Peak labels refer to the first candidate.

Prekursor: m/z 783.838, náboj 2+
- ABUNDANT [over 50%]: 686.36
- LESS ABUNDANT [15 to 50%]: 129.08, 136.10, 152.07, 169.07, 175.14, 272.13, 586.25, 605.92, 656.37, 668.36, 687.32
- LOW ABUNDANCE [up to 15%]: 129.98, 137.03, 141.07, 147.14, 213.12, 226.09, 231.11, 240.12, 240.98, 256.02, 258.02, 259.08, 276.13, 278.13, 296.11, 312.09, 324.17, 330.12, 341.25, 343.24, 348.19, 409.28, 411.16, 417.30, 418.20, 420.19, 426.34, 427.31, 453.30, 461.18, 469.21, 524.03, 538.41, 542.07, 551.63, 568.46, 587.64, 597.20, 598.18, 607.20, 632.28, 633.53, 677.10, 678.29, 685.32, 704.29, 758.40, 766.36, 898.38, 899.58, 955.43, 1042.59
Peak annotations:
129.08,y1-H2O
147.14,y1
231.11,a2
259.08,b2
276.13,y2
330.12,y3-NH3
409.28,b4-H2O
418.20,y4
586.25,y6
605.92,y14-H3PO4++
687.32,y7
758.40,y8
955.43,y11-H2O
1042.59,y12-H3PO4
Proposed peptide: EEPAS(ph)GSAATPAAAEK
Estimated confidence: moderate
Other contenders: EEPASGS(ph)AATPAAAEK [very weak]
The doubt is over which residue is modified.
Protein match: Myristoylated alanine-rich C-kinase substrate (Marcks, P26645)
Position in protein: 70-85
Species: Mus musculus

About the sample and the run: In terms of species, the sample is from Mus musculus. Which instrument? Orbitrap Fusion Lumos. Fragment masses are of low resolution, good to about 0.5 m/z.